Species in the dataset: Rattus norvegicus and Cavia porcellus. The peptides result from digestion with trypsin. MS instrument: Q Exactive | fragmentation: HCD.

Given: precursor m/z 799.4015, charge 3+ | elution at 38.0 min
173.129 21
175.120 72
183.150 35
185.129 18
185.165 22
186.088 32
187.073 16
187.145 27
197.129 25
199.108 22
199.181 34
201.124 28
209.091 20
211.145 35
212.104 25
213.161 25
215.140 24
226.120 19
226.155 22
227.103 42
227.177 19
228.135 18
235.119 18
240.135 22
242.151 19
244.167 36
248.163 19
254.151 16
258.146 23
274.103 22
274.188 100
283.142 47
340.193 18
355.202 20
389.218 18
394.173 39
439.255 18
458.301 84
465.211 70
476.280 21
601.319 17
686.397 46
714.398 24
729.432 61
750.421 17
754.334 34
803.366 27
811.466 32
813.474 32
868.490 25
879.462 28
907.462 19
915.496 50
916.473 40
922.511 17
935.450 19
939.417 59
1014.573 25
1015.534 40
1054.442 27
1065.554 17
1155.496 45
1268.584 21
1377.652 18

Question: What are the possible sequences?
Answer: DSPNKNFLVIITDGQSYDDVR
How sure: very high, 99%

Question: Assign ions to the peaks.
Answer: 175.12 y1 | 274.19 y2 | 389.22 y3 | 754.33 y6 | 939.42 y8 | 1054.44 y9 | 1155.50 y10 | 1268.58 y11 | 803.37 b7 | 1015.53 b9 | 274.10 int. TDG | 714.40 int. PNKNFL